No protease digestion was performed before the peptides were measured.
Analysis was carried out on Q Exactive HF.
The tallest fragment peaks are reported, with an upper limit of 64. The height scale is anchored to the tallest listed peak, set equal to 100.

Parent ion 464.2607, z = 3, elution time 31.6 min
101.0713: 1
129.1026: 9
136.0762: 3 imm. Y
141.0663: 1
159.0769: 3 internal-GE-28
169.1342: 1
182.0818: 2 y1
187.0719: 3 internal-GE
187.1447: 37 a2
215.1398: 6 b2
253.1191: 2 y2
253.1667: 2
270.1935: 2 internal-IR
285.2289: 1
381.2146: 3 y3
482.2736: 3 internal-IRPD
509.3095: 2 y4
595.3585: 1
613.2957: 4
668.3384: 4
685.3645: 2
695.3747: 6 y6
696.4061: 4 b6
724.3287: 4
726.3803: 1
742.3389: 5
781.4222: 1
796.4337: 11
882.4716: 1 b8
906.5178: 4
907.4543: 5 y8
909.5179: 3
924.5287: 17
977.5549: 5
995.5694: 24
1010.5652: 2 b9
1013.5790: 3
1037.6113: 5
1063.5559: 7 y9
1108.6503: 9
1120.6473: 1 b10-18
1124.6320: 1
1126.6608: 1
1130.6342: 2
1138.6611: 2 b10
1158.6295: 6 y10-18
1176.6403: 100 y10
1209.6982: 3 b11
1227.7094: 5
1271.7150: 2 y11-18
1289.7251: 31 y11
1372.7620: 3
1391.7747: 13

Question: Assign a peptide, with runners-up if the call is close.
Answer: TLIRPDGEKKAY
P(correct): 0.99

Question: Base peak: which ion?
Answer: You are looking at y10 at m/z 1176.6403, which corresponds to the last 10 residues (IRPDGEKKAY), charge 1+.

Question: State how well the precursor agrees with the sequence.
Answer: From the calculated m/z, 464.2611, an error of -1.0 ppm follows.

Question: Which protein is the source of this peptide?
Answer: Large ribosomal subunit protein uL23 (RPL23A, P62750), residues 126 to 137.